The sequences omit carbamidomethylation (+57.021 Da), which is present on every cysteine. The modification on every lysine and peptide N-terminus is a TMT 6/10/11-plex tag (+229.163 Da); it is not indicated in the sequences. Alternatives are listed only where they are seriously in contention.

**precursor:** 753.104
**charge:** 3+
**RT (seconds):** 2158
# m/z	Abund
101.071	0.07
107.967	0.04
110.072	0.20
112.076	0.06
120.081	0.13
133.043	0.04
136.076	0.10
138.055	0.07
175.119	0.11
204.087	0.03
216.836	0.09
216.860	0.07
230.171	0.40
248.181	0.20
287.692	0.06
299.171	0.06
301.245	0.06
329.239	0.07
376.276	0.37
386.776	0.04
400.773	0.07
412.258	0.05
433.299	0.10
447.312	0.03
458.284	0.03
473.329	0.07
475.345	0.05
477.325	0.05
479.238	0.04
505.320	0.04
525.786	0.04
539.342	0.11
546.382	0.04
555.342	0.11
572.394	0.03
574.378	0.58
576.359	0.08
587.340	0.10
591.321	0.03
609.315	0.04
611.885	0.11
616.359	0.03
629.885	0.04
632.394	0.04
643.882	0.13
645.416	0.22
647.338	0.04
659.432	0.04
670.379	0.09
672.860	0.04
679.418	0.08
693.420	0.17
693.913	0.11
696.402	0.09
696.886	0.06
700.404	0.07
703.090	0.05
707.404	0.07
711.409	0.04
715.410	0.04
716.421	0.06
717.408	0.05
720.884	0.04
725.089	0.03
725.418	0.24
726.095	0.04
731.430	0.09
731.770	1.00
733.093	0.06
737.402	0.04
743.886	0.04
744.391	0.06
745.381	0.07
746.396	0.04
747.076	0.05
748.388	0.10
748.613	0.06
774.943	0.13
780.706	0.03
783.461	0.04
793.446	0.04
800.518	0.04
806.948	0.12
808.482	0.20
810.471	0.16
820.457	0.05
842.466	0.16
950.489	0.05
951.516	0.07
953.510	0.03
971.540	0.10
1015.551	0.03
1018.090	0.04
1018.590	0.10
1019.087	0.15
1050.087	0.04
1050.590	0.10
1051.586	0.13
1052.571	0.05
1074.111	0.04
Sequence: VNKPM(ox)ELYYAPTK
Est. probability: 0.99
PTMs: oxidation on M5; Chemical formula: C96[13C]12H172N19[15N]3O27S; Calculated monoisotopic mass: 2256.2797 Da; Source protein: E3 ubiquitin-protein ligase RING2 (Rnf2, A0A0G2JTP7); Position in protein: 321-333; Taxon: Rattus norvegicus
Annotated peaks: y1 (376.276); y2 (477.325); y3 (574.378); y3++ (287.692); y4 (645.416); y5 (808.482); y6 (971.540); b1 (329.239); b3++ (400.773); b6++ (587.340); b7++ (643.882); b8++ (725.418); b9++ (806.948); b10++ (842.466); a1 (301.245); precursor-CH4SO+++ (731.770); Y immonium (136.076); tag ion (230.171)

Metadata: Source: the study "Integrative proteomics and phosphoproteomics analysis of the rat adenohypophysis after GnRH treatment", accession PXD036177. Sample source (organism): Rattus norvegicus. The peptides come from proteins digested with trypsin. Instrument: Q Exactive HF (fragmentation by HCD).